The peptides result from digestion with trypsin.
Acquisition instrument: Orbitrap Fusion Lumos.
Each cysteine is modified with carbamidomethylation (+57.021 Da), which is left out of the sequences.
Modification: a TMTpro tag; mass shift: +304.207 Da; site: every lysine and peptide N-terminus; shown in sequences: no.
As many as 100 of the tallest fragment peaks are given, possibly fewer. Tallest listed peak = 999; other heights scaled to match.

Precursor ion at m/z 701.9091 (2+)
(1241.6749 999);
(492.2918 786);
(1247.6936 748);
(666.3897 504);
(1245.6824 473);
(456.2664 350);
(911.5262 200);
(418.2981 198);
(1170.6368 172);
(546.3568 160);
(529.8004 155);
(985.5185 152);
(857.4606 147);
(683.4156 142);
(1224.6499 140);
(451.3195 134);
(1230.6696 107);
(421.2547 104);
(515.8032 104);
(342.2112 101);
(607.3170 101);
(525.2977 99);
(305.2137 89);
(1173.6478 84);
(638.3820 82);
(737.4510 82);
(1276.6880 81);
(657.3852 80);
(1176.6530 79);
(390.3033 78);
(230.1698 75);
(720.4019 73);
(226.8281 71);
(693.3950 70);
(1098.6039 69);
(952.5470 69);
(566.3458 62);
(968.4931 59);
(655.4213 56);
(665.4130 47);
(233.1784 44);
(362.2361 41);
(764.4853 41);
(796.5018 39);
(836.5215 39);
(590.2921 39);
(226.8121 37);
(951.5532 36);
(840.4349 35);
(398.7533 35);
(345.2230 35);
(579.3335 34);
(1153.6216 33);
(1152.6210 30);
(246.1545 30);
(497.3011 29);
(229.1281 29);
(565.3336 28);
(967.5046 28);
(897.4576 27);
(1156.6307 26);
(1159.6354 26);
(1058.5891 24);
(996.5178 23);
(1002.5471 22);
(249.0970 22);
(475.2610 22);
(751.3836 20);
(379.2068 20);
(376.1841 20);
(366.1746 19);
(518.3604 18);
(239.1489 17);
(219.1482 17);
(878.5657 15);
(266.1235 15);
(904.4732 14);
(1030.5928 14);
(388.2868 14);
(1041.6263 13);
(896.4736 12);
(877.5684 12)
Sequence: LQHIDFVRA [0.99]
Calculated mass: 1401.8053 Da
Mass error: -1.2 ppm
Share of listed intensity explained: 45%
Backbone bonds with an ion: 8 of 8
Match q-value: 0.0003
Order not fixed by the main ion series: none
Interpreted peaks:
y2 246.1545
y3 345.2230
y4 492.2918
y5 607.3170
y6 720.4019
y7 857.4606
y8 985.5185
b1 418.2981
b2 546.3568
b3 683.4156
b4 796.5018
b4 2+ 398.7533
b5 911.5262
b5 2+ 456.2664
b6 1058.5891
b6 2+ 529.8004
b7 2+ 579.3335
b8 2+ 657.3852
y2-NH3 229.1281
y4-NH3 475.2610
y5-NH3 590.2921
y7-NH3 840.4349
y8-H2O 967.5046
y8-NH3 968.4931
b3-NH3 666.3897
a1 390.3033
a2 518.3604
a3 655.4213
a6 1030.5928
parent-NH3 2+ 693.3950
int. QH 266.1235
int. HID 366.1746
int. IDF 376.1841
int. QHI 379.2068
cleaved tag 305.2137
Another precursor seems to contribute: GYIVVDK (2+, m/z 701.43): y1 451.3195, b2 525.2977, y2 566.3458, b3 638.3820, y3 665.4130, b4 737.4510, y4 764.4853, b5 836.5215, y5 877.5684